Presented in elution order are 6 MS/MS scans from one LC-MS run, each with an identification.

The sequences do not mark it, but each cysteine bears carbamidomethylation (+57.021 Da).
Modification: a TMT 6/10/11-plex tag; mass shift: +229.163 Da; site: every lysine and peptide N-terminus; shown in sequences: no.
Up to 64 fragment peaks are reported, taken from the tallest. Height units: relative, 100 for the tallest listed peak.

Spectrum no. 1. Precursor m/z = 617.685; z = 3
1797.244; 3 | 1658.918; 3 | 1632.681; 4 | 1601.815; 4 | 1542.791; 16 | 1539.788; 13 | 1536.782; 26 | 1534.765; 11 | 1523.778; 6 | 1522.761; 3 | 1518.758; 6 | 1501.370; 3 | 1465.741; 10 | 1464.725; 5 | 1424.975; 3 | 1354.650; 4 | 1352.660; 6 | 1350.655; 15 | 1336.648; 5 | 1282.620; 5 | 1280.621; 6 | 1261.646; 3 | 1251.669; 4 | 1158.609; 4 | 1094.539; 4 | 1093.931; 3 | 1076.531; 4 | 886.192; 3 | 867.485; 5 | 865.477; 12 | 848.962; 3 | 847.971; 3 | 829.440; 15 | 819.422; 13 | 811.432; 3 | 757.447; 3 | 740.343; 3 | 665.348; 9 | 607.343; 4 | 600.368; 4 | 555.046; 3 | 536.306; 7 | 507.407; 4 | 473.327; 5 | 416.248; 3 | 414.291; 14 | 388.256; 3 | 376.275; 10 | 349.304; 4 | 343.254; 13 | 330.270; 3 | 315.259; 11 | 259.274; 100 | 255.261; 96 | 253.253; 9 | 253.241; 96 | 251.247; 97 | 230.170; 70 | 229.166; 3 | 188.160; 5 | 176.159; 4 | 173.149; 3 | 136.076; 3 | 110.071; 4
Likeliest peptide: IAWNDKECK
Reliability: 90%
PTMs: only the fixed ones; Chemical formula: C74[13C]12H138N17[15N]3O22S; Cleavages seen: 7 of 8; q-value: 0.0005; Source protein: Propionyl-CoA carboxylase alpha chain, mitochondrial (MGAL_10B025747, A0A8B6EHM7); Order not fixed by the main ion series: N4-D5
Annotation:
376.275,y1
536.306,y2
665.348,y3
1251.669,y6
343.254,b1
414.291,b2
600.368,b3
829.440,b5
811.432,b5-H2O
315.259,a1
230.170,cleaved tag

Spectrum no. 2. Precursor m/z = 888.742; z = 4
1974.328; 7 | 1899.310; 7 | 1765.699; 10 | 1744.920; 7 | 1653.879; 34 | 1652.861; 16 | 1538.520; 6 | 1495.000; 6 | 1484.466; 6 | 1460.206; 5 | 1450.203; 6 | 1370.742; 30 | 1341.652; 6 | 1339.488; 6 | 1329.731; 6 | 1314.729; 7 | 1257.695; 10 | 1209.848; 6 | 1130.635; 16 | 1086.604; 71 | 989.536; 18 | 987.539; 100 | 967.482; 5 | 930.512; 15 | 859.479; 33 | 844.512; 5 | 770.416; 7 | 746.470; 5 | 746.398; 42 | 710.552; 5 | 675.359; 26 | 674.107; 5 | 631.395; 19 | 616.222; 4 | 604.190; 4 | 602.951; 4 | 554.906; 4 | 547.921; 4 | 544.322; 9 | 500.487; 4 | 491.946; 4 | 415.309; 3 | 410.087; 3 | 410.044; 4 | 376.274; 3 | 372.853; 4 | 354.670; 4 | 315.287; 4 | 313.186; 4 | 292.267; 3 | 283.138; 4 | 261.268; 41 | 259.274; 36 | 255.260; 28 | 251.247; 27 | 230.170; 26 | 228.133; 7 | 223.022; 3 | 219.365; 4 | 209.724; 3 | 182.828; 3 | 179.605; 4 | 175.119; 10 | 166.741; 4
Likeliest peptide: AVEKEDKPEADPGQGGGIVGALAMALANR
Reliability: 90%
PTMs: only the fixed ones; Chemical formula: C145[13C]12H262N39[15N]3O48S; Cleavages seen: 11 of 28; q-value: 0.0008; Source protein: Wiskott-Aldrich syndrome protein (MGAL_10B032976, A0A8B6BI43); Order not fixed by the main ion series: A1-D6, K7-D11, P12-Q14, G15-I18, A25-N28
Annotation:
175.119,y1
544.322,y5
675.359,y6
746.398,y7
859.479,y8
930.512,y9
987.539,y10
1086.604,y11
1370.742,y15
1652.861,y18
1130.635,b6
228.133,GGI internal
283.138,PGQ internal
313.186,GALA internal
230.170,cleaved tag

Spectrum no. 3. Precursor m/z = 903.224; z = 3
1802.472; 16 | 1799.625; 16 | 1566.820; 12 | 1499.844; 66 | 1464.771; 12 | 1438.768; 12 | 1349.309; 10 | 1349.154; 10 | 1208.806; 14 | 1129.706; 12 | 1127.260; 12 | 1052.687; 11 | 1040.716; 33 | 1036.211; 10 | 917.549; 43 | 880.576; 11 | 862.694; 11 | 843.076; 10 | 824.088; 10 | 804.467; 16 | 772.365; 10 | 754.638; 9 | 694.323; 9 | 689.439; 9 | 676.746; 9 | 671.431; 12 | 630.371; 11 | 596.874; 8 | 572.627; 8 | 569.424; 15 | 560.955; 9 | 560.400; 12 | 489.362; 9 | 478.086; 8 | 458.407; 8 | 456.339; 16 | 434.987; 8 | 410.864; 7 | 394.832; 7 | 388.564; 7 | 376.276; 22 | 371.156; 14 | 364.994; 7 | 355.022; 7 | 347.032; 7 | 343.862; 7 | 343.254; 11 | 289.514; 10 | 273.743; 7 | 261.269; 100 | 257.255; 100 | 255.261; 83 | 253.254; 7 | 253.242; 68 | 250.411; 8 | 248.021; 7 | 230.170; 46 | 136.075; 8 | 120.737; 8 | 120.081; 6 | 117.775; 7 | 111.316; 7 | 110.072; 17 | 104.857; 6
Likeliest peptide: ILLKNPAPTGDVLLDEALK
Reliability: 99%
PTMs: only the fixed ones; Chemical formula: C116[13C]12H218N25[15N]3O34; Cleavages seen: 12 of 18; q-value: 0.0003; Source protein: Golgi phosphoprotein 3 (MGAL_10B050106, A0A8B6F603); Order not fixed by the main ion series: K4-N5, P6-A7, P8-D11, V12-L13
Annotation:
376.276,y1
489.362,y2
560.400,y3
689.439,y4
804.467,y5
917.549,y6
1129.706,y8
1499.844,y12
343.254,b1
456.339,b2
569.424,b3
1040.716,b5
1208.806,b7
671.431,y4-H2O
371.156,PTGD internal
230.170,cleaved tag

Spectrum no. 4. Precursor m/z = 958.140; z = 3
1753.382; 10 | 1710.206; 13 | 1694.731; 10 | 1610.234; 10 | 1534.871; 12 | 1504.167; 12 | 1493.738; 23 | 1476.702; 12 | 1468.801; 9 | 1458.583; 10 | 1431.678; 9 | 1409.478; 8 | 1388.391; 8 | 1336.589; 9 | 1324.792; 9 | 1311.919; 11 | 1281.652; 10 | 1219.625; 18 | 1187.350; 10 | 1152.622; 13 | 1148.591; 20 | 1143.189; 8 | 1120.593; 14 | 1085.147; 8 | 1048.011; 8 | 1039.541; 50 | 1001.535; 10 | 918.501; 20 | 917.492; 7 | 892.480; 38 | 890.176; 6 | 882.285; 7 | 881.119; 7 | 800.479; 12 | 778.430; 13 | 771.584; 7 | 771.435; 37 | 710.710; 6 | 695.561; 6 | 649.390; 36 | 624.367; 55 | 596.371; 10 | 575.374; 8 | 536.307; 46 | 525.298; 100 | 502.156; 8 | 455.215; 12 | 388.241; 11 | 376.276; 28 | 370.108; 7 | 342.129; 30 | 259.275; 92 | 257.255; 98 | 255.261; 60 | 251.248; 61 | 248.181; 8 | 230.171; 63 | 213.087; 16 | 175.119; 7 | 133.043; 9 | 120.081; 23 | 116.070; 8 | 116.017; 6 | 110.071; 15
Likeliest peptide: SAHVFFTEACPDELFNELCK
Reliability: 99%
PTMs: only the fixed ones; Chemical formula: C123[13C]8H196N28[15N]2O38S2; Cleavages seen: 17 of 19; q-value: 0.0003; Order not fixed by the main ion series: S1-A2, T7-E8
Annotation:
376.276,y1
536.307,y2
649.390,y3
778.430,y4
892.480,y5
1039.541,y6
1152.622,y7
1281.652,y8
1493.738,y10
388.241,b2
525.298,b3
624.367,b4
771.435,b5
918.501,b6
1148.591,b8
1219.625,b9
1476.702,b11
1001.535,b7-H2O
596.371,a4
1120.593,a8
213.087,PD internal
342.129,PDE internal
455.215,PDEL internal
502.156,CPDE internal
110.071,imm H
120.081,imm F
133.043,imm C(cam)
230.171,cleaved tag

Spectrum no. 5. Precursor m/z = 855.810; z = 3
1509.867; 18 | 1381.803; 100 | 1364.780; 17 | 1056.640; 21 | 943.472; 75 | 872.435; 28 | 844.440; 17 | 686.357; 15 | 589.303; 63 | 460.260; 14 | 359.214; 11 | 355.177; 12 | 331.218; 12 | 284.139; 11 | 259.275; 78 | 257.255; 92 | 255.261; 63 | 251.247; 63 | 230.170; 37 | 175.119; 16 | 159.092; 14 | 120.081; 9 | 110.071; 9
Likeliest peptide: ETEPWAIQPLDKYFLTR
Reliability: 99%
PTMs: only the fixed ones; Chemical formula: C115[13C]8H187N25[15N]2O32; Cleavages seen: 10 of 16; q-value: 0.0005; Source protein: Aspartyl aminopeptidase (MGAL_10B022580, A0A8B6CUP0); Order not fixed by the main ion series: P9-D11, K12-T16
Annotation:
175.119,y1
1056.640,y6
1381.803,y9
1509.867,y10
359.214,b1
460.260,b2
589.303,b3
686.357,b4
872.435,b5
943.472,b6
1364.780,y9-NH3
331.218,a1
844.440,a5
284.139,PW internal
355.177,PWA internal
120.081,imm F
159.092,imm W
230.170,cleaved tag

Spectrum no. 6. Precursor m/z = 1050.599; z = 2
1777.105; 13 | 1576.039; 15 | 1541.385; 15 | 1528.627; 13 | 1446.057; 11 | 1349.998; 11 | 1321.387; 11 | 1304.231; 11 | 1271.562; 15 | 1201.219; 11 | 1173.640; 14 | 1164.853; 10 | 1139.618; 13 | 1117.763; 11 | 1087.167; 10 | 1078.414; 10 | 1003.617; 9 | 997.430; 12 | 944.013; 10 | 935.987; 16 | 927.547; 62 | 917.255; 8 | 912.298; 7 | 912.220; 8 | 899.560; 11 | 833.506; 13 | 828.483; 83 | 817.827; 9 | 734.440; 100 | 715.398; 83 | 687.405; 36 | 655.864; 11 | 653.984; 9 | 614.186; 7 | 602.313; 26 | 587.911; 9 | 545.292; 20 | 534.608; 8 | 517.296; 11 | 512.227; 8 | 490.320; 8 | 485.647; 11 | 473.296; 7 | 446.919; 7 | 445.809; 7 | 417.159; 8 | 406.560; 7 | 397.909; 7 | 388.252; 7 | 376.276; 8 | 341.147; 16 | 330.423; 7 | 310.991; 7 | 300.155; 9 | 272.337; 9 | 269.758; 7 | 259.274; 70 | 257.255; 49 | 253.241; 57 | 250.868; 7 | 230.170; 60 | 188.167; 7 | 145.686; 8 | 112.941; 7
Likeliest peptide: WEGLIVPDQVPFNK
Reliability: 99%
PTMs: only the fixed ones; Chemical formula: C94[13C]8H156N20[15N]2O25; Cleavages seen: 10 of 13; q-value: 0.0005; Source protein: E2 ubiquitin-conjugating enzyme (MGAL_10B004795, A0A8B6HL49); Order not fixed by the main ion series: W1-E2, P7-D8, P11-F12
Annotation:
376.276,y1
490.320,y2
734.440,y4
833.506,y5
1173.640,y8
545.292,b2
602.313,b3
715.398,b4
828.483,b5
927.547,b6
1139.618,b8
473.296,y2-NH3
388.252,a1
517.296,a2
687.405,a4
899.560,a6
300.155,EGL internal
341.147,PDQ internal
230.170,cleaved tag

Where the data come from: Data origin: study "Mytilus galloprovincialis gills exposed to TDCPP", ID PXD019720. This one is from Mytilus galloprovincialis. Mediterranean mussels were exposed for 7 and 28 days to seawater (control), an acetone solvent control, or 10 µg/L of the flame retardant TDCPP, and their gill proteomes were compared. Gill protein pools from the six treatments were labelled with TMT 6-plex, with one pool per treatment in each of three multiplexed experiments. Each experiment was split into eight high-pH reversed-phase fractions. The sample: run type: fraction series; material: gills; mixed conditions: control, solvent control (acetone) and TDCPP 10 µg/L at 7 and 28 days; extract: high pH reversed-phase peptide fraction; fraction: fraction 6. Protein cleavage by trypsin. Acquisition instrument: LTQ Orbitrap Elite.